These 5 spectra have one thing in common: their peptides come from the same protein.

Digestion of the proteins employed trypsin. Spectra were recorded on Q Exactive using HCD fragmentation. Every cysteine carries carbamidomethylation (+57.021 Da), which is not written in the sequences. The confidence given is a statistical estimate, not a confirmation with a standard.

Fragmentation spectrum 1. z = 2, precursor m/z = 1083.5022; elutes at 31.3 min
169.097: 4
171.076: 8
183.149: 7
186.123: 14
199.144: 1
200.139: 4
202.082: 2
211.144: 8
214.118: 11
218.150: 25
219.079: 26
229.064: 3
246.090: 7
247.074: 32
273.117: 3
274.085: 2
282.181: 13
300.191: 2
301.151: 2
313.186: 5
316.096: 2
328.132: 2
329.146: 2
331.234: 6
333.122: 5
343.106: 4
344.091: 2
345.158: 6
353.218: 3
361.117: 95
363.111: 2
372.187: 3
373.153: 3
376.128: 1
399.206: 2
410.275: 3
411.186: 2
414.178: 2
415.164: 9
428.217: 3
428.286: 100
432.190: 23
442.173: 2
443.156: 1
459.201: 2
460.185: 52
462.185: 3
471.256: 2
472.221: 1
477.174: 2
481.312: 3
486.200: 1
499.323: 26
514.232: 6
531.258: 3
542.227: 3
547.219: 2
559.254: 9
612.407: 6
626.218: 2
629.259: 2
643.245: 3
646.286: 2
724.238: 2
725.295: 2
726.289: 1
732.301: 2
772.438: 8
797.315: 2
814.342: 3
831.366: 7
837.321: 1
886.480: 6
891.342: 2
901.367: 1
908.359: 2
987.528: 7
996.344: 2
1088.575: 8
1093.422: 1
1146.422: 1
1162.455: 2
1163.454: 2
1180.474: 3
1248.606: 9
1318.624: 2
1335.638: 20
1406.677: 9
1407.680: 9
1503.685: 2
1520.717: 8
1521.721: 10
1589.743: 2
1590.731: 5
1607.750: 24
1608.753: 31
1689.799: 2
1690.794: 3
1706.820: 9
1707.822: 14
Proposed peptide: DMNVVSNASCTTNCLAPLAK, very high
Peak annotations:
ion	m/z
internal AP	169.097
internal PL-CO	183.149
internal NV-CO	186.123
internal VV	199.144
y2-H2O	200.139
internal SN	202.082
internal PL	211.144
internal NV	214.118
y2	218.150
a2	219.079
b2-H2O	229.064
internal MN	246.090
b2	247.074
internal SNA	273.117
internal LAP	282.181
internal VSN	301.151
internal NVV	313.186
y3	331.234
a3	333.122
b3-H2O	343.106
b3-NH3	344.091
internal MNV	345.158
internal APLA	353.218
b3	361.117
internal VSNA	372.187
internal TNC	376.128
y4-H2O	410.275
y4	428.286
a4	432.190
b4-H2O	442.173
b4-NH3	443.156
internal NCLA	459.201
b4	460.185
internal CTTN	477.174
y5	499.323
a5	531.258
b5-NH3	542.227
b5	559.254
y6	612.407
b6-NH3	629.259
b6	646.286
y7	772.438
b8-NH3	814.342
b8	831.366
y8	886.480
b9-NH3	901.367
y9	987.528
y10	1088.575
b11-NH3	1162.455
y11	1248.606
y12	1335.638
y13	1406.677
y13 13C	1407.680
y14-NH3	1503.685
y14	1520.717
y14 13C	1521.721
y15-H2O	1589.743
y15-NH3	1590.731
y15	1607.750
y15 13C	1608.753
y16-NH3	1689.799
y16-NH3 13C	1690.794
y16	1706.820
y16 13C	1707.822

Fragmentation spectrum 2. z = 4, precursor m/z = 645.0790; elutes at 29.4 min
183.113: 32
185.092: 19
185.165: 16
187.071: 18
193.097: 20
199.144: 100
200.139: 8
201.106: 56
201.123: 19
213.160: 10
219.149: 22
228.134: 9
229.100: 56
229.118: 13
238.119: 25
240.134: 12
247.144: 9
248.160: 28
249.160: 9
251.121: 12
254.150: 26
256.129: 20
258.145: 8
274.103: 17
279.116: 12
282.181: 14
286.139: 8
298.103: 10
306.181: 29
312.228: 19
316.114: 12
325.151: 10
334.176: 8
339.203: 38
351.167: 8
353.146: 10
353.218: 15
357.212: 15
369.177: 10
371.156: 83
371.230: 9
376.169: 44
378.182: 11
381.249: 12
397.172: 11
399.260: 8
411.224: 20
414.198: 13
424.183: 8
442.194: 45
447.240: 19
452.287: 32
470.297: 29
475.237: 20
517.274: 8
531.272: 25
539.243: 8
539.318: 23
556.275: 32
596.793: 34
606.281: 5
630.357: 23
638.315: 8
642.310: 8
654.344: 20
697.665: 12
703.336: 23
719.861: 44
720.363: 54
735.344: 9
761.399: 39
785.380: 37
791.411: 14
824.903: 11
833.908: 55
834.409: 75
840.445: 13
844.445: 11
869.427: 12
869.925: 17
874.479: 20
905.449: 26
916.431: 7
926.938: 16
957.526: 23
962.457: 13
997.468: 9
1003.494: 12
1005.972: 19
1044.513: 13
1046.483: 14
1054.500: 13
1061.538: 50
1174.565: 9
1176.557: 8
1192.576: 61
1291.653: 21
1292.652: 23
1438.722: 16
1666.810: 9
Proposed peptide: VVISAPSADAPMFVMGVNHDKYTK, very high
Peak annotations:
ion	m/z
internal IS-H2O	183.113
internal PS	185.092
internal VI-CO	185.165
internal AD	187.071
b2	199.144
internal PM-CO	201.106
internal IS	201.123
internal VI	213.160
internal FV-CO	219.149
internal PM	229.100
internal SAP-H2O	238.119
internal FV	247.144
y2	248.160
internal MF-CO	251.121
internal SAP	256.129
internal SAD	274.103
internal MF	279.116
b3	312.228
internal PSAD	371.156
internal VISA	371.230
internal PMF	376.169
internal MFV	378.182
b4-H2O	381.249
b4	399.260
y3	411.224
internal PSADA	442.194
b5-H2O	452.287
b5	470.297
internal PMFV	475.237
y9++	531.272
internal PSADAP	539.243
y4	539.318
y14+++	556.275
y10++	596.793
internal PMFVM	606.281
y5	654.344
y19+++	703.336
y12++	719.861
y12++ 13C	720.363
y13++	785.380
y6	791.411
y14-H2O++	824.903
y14++	833.908
y14++ 13C	834.409
b9	840.445
y15++	869.427
y15++ 13C	869.925
y7	905.449
y16++	926.938
y18-NH3++	997.468
y18++	1005.972
y9-NH3	1044.513
y19++	1054.500
y9	1061.538
y10-H2O	1174.565
y10	1192.576
y11	1291.653
y11 13C	1292.652
y12	1438.722
y14	1666.810

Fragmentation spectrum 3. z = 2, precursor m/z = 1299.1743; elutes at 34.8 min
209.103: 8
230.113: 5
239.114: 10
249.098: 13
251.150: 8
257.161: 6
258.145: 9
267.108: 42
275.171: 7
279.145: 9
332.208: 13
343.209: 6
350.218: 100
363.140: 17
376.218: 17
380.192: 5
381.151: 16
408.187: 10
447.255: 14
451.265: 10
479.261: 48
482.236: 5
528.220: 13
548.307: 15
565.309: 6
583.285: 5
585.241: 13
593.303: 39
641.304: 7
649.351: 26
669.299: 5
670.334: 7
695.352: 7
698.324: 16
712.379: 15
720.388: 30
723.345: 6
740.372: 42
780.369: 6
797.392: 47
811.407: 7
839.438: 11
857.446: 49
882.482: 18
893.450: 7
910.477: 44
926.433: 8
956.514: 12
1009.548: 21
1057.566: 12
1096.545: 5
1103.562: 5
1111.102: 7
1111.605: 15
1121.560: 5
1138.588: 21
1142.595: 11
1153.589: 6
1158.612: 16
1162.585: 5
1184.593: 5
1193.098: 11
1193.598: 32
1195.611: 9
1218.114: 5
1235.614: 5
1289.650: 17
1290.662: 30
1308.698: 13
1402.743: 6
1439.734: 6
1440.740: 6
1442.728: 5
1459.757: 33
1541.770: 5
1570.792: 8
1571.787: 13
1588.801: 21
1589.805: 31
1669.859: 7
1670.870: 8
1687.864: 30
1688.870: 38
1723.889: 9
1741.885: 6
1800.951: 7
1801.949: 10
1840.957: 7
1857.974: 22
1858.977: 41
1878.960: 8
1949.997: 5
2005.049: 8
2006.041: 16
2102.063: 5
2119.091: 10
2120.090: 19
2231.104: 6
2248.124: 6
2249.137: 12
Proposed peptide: VIHENFGIVEGLMTTVHATTATQK, very high
Peak annotations:
ion	m/z
internal HA	209.103
internal TQ	230.113
internal HE-CO	239.114
internal HE-H2O	249.098
internal IH	251.150
y2-H2O	257.161
y2-NH3	258.145
internal HE	267.108
y2	275.171
b3-H2O	332.208
b3	350.218
internal HEN-H2O	363.140
y3	376.218
internal IHE	380.192
internal HEN	381.151
y4	447.255
a4	451.265
b4	479.261
internal HENF	528.220
y5	548.307
a5	565.309
b5	593.303
y6	649.351
a6	712.379
y7	720.388
b6-NH3	723.345
b6	740.372
b7-NH3	780.369
b7	797.392
y8-H2O	839.438
y8	857.446
a8	882.482
b8-NH3	893.450
b8	910.477
y9	956.514
b9	1009.548
y10	1057.566
b10-NH3	1121.560
b10	1138.588
y11	1158.612
y22-NH3++	1184.593
y22++	1193.098
b11	1195.611
y12	1289.650
p-NH3++	1290.662
b12	1308.698
y13	1402.743
b13	1439.734
b13 13C	1440.740
y14-NH3	1442.728
y14	1459.757
y15-H2O	1570.792
y15-H2O 13C	1571.787
y15	1588.801
y15 13C	1589.805
y16-H2O	1669.859
y16-H2O 13C	1670.870
y16	1687.864
y16 13C	1688.870
y17	1800.951
y17 13C	1801.949
y18-NH3	1840.957
y18	1857.974
y18 13C	1858.977
y19	2005.049
y19 13C	2006.041
y20-NH3	2102.063
y20	2119.091
y20 13C	2120.090
y21-NH3	2231.104
y21	2248.124
y21 13C	2249.137

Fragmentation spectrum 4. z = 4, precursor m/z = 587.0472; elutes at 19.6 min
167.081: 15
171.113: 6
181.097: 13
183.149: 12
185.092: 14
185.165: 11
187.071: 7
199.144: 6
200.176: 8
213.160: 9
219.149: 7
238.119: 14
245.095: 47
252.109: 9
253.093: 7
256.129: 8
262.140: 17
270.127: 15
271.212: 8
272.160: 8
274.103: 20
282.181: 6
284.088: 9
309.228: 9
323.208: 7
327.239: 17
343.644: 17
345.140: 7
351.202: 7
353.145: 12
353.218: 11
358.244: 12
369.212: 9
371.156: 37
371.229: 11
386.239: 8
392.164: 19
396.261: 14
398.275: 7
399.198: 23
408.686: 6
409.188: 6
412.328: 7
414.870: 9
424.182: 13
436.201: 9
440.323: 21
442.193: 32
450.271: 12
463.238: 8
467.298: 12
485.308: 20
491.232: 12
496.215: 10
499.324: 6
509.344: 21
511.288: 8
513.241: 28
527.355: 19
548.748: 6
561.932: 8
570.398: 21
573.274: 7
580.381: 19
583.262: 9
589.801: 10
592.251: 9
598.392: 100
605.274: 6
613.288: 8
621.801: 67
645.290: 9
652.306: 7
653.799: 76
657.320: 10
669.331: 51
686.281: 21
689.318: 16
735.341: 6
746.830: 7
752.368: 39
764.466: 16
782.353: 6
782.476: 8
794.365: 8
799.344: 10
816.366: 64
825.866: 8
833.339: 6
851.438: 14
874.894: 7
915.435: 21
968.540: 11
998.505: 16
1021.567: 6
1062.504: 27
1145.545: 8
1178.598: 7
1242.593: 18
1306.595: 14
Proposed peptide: KVVISAPSADAPM[+15.9949]FVM[+15.9949]GVNHDK, very high
Peak annotations:
ion	m/z
internal PS-H2O	167.081
internal PS	185.092
internal VI-CO	185.165
internal AD	187.071
internal VV	199.144
a2	200.176
internal VI	213.160
internal SAP-H2O	238.119
internal PM[+15.9949]	245.095
internal NH	252.109
internal HD	253.093
internal SAP	256.129
y2	262.140
internal ISA	272.160
internal SAD	274.103
b3-H2O	309.228
b3	327.239
internal SADA	345.140
internal ISAP	369.212
internal PSAD	371.156
internal VISA	371.229
internal PM[+15.9949]F	392.164
y3	399.198
y7++	408.686
y7++ 13C	409.188
a4	412.328
y11+++	436.201
b4	440.323
internal PSADA	442.193
internal PM[+15.9949]FV	491.232
y4-NH3	496.215
b5-H2O	509.344
b11-H2O++	511.288
y4	513.241
b5	527.355
a6	570.398
y10-CH4SO++	573.274
b6-H2O	580.381
y16+++	583.262
b6	598.392
y10++	605.274
y11-CH4SO++	621.801
y11-NH3++	645.290
y6-NH3	652.306
y11++	653.799
y12-CH4SO++	657.320
y6	669.331
y12++	689.318
y13++	746.830
y7-CH4SO	752.368
b8-H2O	764.466
y14++	782.353
b8	782.476
y7-NH3	799.344
y7	816.366
y15++	825.866
y8-CH4SO	851.438
y8	915.435
b10	968.540
y9-CH4SO	998.505
b11-H2O	1021.567
y9	1062.504
y10-CH4SO	1145.545
y11-CH4SO	1242.593
y11	1306.595

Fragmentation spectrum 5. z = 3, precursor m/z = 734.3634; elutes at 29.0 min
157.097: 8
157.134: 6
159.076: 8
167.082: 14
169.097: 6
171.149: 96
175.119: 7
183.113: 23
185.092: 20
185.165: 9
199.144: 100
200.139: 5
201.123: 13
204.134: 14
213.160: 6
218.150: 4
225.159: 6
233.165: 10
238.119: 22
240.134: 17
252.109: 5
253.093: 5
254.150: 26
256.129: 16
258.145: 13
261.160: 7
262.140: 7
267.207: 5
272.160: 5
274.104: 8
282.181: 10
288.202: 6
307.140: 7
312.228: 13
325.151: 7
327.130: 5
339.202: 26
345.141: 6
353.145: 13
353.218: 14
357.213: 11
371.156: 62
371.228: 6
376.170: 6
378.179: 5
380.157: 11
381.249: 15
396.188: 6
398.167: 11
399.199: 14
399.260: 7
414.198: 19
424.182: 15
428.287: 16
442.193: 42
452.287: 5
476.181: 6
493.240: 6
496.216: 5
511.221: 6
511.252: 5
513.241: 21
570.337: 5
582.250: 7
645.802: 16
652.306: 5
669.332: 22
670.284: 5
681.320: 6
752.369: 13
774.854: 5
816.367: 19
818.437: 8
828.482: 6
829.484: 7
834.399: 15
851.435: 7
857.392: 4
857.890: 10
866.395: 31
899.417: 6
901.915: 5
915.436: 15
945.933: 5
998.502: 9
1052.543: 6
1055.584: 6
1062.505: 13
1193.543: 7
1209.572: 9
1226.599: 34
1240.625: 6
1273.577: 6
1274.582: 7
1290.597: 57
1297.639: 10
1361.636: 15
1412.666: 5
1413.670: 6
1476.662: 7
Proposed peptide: VVISAPSADAPMFVM[+15.9949]GVNHDK, very high
Peak annotations:
ion	m/z
a2	171.149
b2	199.144
internal SAP-H2O	238.119
internal ISA-H2O	254.150
internal SAP	256.129
y2	262.140
internal ISA	272.160
internal SAD	274.104
b3	312.228
internal SADA	345.141
internal PSAD	371.156
internal VISA	371.228
internal PMF	376.170
b4-H2O	381.249
y3	399.199
b4	399.260
internal PSADA	442.193
b5-H2O	452.287
y4-NH3	496.216
y4	513.241
y11++	645.802
y6-NH3	652.306
y6	669.332
y12++	681.320
y7-CH4SO	752.369
y7	816.367
y16-CH4SO++	834.399
y8-CH4SO	851.435
y16-H2O++	857.392
y16-NH3++	857.890
y16++	866.395
y17++	901.915
y8	915.436
y9-CH4SO	998.502
y9	1062.505
y10	1193.543
y11-CH4SO	1226.599
y11-NH3	1273.577
y11-NH3 13C	1274.582
y11	1290.597
y12-CH4SO	1297.639
y12	1361.636
y13-CH4SO	1412.666
y13-CH4SO 13C	1413.670
y13	1476.662

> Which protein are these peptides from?
Glyceraldehyde-3-phosphate dehydrogenase (Cthe_0137, A3DBP9, Acetivibrio thermocellus).

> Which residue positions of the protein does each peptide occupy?
KVVISAPSADAPMFVMGVNHDK (117-138), VVISAPSADAPMFVMGVNHDK (118-138), VVISAPSADAPMFVMGVNHDKYTK (118-141), DMNVVSNASCTTNCLAPLAK (142-161), VIHENFGIVEGLMTTVHATTATQK (162-185).

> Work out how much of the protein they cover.
69 of its 336 residues (21%).